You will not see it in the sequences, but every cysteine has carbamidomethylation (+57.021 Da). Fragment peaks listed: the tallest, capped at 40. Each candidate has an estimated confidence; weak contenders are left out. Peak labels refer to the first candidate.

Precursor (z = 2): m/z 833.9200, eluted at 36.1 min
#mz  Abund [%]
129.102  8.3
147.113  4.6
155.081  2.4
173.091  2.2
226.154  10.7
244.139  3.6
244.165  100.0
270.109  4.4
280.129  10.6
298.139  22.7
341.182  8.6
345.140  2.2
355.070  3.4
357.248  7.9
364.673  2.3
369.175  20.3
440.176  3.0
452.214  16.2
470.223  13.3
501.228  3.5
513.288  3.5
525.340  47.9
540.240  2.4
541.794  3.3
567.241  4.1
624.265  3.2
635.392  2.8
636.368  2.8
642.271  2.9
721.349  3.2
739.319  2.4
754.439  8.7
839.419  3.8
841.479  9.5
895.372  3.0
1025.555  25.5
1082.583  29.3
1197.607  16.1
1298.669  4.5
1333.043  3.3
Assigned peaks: 129.10 y(1)-H2O; 147.11 y(1); 155.08 GP internal; 173.09 AT internal; 226.15 y(2)-H2O; 244.17 y(2); 270.11 DGP internal; 280.13 b(3)-H2O; 298.14 b(3); 341.18 a(4); 345.14 ATDG internal; 357.25 y(3); 369.18 b(4); 452.21 b(5)-H2O; 470.22 b(5); 501.23 PSSTQ internal; 513.29 y(10)++; 525.34 y(5); 541.79 y(11)++; 567.24 b(6)-H2O; 624.27 b(7)-H2O; 636.37 y(6)-NH3; 642.27 b(7); 739.32 b(8); 754.44 y(7); 841.48 y(8); 895.37 b(10)-H2O; 1025.56 y(10); 1082.58 y(11); 1197.61 y(12); 1298.67 y(13)
First choice: [Gln->pyro-Glu]-QSVATDGPSSTQPALPK
Confidence: high, 99%
Modified residues: cyclisation to pyroglutamate on the N-terminus
Molecular formula: C71H115N19O27
Monoisotopic mass: 1665.8210 Da
Intensity explained: 94%
Organism: Homo sapiens

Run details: Sample organism: Homo sapiens. The fragmentation method was HCD.